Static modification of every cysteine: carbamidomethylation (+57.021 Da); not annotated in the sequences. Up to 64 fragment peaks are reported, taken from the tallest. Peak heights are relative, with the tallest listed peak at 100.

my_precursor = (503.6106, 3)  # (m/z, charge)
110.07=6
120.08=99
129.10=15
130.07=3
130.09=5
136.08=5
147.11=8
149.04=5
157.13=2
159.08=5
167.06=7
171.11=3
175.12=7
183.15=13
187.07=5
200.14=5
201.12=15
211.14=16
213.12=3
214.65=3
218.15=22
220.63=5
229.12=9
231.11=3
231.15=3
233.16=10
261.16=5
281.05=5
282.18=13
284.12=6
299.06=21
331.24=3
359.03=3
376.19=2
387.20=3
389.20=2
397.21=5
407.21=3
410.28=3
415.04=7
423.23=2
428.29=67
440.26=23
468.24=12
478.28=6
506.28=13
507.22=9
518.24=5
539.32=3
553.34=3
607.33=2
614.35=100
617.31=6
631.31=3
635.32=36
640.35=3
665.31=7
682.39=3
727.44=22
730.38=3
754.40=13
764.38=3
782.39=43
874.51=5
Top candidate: KFMVEFLGEPLAK (99%)
PTMs: none | Elemental formula: C72H113N15O18S | Calculated monoisotopic mass: 1507.8109 Da | Precursor error: -0.6 ppm | Backbone bonds with an ion: 9 of 12 | Neutral mass: 1507.810 Da
Ions assigned:
120.08  imm. F
129.10  y1-18
130.09  y1-17
147.11  y1
159.08  internal GE-28
171.11  internal LG
183.15  internal PL-28
187.07  internal GE
200.14  y2-18
201.12  y2-17
211.14  internal PL
214.65  y4^2
218.15  y2
229.12  internal VE
231.11  internal MV
233.16  internal FL-28
261.16  internal FL
282.18  internal PLA
284.12  internal GEP
331.24  y3
376.19  internal VEF
389.20  b3-18
397.21  internal LGEP
407.21  b3
410.28  y4-18
428.29  y4
478.28  a4
506.28  b4
539.32  y5-18
607.33  a5
614.35  y6
617.31  b5-18
635.32  b5
727.44  y7
754.40  a6
764.38  b6-18
782.39  b6
874.51  y8

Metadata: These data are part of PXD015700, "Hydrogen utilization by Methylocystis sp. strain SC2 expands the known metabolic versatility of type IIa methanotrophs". Origin (species): Methylocystis hydrogenophila. Recorded for this sample: strain: SC2; material: cells. Protein digestion was performed with trypsin. Measurements were performed with Q Exactive as the instrument.